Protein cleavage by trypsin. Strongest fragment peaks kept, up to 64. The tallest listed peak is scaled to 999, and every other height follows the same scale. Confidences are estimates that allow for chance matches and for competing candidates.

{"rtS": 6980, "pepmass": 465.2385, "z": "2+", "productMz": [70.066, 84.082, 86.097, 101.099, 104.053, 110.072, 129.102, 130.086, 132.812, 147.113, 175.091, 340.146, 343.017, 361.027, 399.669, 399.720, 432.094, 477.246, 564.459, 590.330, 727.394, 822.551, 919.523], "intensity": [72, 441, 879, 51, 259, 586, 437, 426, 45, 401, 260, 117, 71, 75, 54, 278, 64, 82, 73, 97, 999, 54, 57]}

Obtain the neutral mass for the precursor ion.
928.462 Da, from (m/z − 1.00728) × 2.

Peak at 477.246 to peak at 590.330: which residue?
The two peaks differ by 113.084; this matches leucine or isoleucine (L/I), residue mass 113.084.

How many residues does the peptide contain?
Residues: 8.

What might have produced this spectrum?
MAHLC(+57.02)GIK
Match confidence: 99%

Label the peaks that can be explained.
- 147.113: y1
- 477.246: y4
- 590.330: y5
- 727.394: y6
- 399.720: y7++
- 340.146: b3
- 129.102: y1-H2O
- 130.086: y1-NH3
- 175.091: a2
- 84.082: imm(K-NH3)
- 86.097: imm(L/I)
- 104.053: imm(M)
- 110.072: imm(H)

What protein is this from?
Cyclic dehypoxanthine futalosine synthase (mqnC, A0A438PUC9, Helicobacter pylori), residues 219 to 226 (shared; other genes: 3).

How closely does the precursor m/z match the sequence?
The calculated m/z equals 465.2384; accordingly, the error equals +0.2 ppm.

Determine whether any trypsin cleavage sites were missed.
Missed sites: 0.

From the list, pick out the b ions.
b3.